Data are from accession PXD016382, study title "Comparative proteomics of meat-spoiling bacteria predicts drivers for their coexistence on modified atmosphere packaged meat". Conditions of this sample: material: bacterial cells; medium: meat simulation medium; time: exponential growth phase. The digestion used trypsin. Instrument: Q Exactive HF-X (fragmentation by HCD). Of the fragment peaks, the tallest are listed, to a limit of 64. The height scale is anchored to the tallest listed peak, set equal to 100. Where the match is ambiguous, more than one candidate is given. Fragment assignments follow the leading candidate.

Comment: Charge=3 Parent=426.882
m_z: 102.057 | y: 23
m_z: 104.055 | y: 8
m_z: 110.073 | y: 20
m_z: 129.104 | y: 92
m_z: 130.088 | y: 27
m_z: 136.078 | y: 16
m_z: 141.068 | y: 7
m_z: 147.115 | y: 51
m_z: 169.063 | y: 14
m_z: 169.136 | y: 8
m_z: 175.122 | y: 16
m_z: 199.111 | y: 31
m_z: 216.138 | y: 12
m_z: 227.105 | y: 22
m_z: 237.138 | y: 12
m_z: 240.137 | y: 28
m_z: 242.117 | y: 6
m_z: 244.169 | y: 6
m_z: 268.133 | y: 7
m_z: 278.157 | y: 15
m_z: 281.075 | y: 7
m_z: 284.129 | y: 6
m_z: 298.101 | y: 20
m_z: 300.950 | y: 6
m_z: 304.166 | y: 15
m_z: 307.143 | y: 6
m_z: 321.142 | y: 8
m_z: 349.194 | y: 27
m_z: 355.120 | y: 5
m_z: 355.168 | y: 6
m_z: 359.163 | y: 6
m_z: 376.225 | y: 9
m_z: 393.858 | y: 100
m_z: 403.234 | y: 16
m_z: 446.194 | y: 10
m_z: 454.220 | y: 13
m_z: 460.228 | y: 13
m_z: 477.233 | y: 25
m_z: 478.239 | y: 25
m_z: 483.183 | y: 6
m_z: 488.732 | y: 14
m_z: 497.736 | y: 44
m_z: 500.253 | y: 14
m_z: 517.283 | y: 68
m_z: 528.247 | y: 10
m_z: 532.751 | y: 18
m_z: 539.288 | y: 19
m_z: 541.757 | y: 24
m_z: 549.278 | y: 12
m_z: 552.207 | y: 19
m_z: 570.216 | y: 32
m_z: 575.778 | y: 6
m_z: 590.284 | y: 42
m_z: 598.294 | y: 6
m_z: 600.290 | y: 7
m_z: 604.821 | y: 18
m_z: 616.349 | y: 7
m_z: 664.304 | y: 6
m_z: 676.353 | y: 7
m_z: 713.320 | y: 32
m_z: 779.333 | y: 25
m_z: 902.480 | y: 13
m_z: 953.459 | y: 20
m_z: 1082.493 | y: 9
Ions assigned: y10+++ at 393.86; y1-H2O at 129.10; y1 at 147.12; y10++ at 590.28; y1-NH3 at 130.09; y8++ at 477.23; y9++ at 541.76; imm. E at 102.06; y8 at 953.46; imm. H at 110.07; y4 at 539.29; y9-H2O++ at 532.75; imm. Y at 136.08; y3 at 376.23; y9 at 1082.49; a2 at 169.14; y5 at 676.35; int. PEG at 284.13
Call: VPEGGYHYTQK [almost certain, 99%]
Modifications: none
Elemental formula: C58H83N15O18
Monoisotopic mass: 1277.6041 Da
Bonds covered: 7 of 10
Measured neutral mass: 1277.624 Da
Order taken from the database: G4-Y6, T9-Q10
Likely co-fragmented peptide: EGVSKDDAEAMK (3+), giving y2 at 278.16; y3 at 349.19; y4 at 478.24; y5 at 549.28; y6 at 664.30; y7 at 779.33